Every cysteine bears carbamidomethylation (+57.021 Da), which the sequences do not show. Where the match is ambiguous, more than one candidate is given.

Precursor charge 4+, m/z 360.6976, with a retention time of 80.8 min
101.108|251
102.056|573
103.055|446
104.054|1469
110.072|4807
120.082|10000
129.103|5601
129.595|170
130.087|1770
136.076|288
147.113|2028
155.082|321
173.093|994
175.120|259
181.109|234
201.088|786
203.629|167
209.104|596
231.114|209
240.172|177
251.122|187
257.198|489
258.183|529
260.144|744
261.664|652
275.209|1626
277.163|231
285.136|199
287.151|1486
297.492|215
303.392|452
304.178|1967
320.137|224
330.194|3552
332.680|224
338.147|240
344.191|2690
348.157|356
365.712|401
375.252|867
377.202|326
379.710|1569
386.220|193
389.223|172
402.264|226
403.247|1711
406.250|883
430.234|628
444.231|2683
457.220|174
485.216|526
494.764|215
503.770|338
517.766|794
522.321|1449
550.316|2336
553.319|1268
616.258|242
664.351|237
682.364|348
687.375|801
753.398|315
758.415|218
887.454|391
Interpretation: FRVFHAEFMKK (confident)
Modified residues: none | Theoretical neutral mass: 1438.7544 Da | Precursor error: +4.8 ppm | Bonds covered: 9 of 10 | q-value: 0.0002 | Organism: Drosophila melanogaster | Precursor neutral mass: 1438.761 Da | Order taken from the database: F1-R2
Peaks accounted for:
- 120.082: imm. F
- 129.103: y1-H2O
- 110.072: imm. H
- 344.191: b5^2+
- 444.231: b7^2+
- 550.316: b4
- 147.113: y1
- 304.178: b2
- 130.087: y1-NH3
- 403.247: b3
- 275.209: y2
- 379.710: b6^2+
- 287.151: b2-NH3
- 104.054: imm. M
- 522.321: a4
- 553.319: y4
- 173.093: int(AE-CO)
- 406.250: y3
- 375.252: a3
- 687.375: b5
- 517.766: b8^2+
- 201.088: int(AE)
- 260.144: int(MK)
- 209.104: int(HA)
- 102.056: imm. E
- 258.183: y2-NH3
- 485.216: int(FHAE)
- 257.198: y2-H2O
- 887.454: b7
- 348.157: int(AEF)
- 682.364: y5
- 377.202: y6^2+
- 753.398: y6
- 101.108: imm. K
- 338.147: int(HAE)
- 664.351: y5-H2O
- 181.109: int(HA-CO)
- 277.163: y4^2+
- 320.137: int(HAE-H2O)
- 332.680: y5-H2O^2+
- 758.415: b6
- 297.492: y7^3+
- 285.136: int(FH)
- 386.220: b3-NH3
- 389.223: y3-NH3
- 129.595: y2-NH3^2+
- 203.629: y3^2+

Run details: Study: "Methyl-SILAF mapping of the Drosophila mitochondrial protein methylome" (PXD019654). This one is from Drosophila melanogaster. For digestion, trypsin was used. The technique used to fragment the peptides was HCD.